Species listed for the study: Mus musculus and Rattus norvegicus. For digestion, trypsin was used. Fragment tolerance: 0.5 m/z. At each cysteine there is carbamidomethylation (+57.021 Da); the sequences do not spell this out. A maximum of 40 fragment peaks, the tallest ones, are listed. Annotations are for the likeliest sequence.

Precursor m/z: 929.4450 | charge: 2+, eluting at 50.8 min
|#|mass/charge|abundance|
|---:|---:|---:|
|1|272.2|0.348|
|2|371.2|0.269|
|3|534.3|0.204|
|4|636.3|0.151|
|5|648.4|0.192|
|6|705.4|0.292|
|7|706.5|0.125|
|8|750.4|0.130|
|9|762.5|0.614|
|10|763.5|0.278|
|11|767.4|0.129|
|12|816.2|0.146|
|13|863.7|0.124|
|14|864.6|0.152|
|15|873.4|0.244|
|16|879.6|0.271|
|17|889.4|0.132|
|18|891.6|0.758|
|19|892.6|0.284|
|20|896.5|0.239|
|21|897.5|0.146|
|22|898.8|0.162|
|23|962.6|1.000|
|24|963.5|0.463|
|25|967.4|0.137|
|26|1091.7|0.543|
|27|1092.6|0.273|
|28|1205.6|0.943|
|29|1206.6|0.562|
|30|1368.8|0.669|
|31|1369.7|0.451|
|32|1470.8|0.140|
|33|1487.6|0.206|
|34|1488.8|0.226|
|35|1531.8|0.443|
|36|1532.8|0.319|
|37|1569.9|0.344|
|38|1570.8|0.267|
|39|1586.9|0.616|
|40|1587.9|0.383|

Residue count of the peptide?
Length: 16 residues.

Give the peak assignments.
{"y2+": 272.2, "y3+": 371.2, "y4+": 534.3, "y5+": 648.4, "y6+": 705.4, "y7+": 762.5, "y8+": 891.6, "y9+": 962.6, "y10+": 1091.7, "y11+": 1205.6, "y12+": 1368.8, "y13+": 1531.8, "y14++": 816.2, "b6+": 767.4, "b7+": 896.5, "b8+": 967.4, "b13+": 1487.6, "b14+": 1586.9, "b5-NH3+": 636.3, "b6-NH3+": 750.4, "b7-NH3+": 879.6, "y6+ isotope": 706.5, "y7+ isotope": 763.5, "y8+ isotope": 892.6, "b7+ isotope": 897.5, "y9+ isotope": 963.5, "y10+ isotope": 1092.6, "y11+ isotope": 1206.6, "y12+ isotope": 1369.7, "b13+ isotope": 1488.8, "y13+ isotope": 1532.8, "b14+ isotope": 1587.9}

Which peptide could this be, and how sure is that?
1) INVYYNEAT[Formyl]GGNYVPR: high

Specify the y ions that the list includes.
y2, y3, y4, y5, y6, y7, y8, y9, y10, y11, y12, y13 and y14.